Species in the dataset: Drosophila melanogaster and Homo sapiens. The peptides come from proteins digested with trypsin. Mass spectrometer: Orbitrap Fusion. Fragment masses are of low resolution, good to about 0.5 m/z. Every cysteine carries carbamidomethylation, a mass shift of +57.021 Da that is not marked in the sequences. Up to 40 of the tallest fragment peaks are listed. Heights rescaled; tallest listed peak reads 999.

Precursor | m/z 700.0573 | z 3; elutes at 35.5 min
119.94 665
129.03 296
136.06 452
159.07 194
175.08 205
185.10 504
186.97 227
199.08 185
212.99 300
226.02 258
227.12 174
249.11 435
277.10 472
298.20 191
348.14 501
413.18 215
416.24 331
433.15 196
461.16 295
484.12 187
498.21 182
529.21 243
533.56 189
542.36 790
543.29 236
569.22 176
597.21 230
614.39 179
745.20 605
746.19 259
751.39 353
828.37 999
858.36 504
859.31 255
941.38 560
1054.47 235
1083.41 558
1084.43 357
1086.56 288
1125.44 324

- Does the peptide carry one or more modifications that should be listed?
  None to report.

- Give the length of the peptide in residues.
  Number of residues: 19.

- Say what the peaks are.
  175.08 (y1); 416.24 (y3); 529.21 (y4); 745.20 (y6); 858.36 (y7); 1083.41 (y9); 542.36 (y9²⁺); 751.39 (y13²⁺); 212.99 (b2); 413.18 (b4); 597.21 (b6); 185.10 (a2); 498.21 (a5); 569.22 (a6); 119.94 (Imm-F); 746.19 (y6 M+1); 859.31 (y7 M+1); 1084.43 (y9 M+1)

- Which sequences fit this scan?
  1. LVEALAPSSFPQLSELLQR (99%)

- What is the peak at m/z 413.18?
  m/z 413.18 represents b4, namely the first 4 residues (LVEA), charge 1+.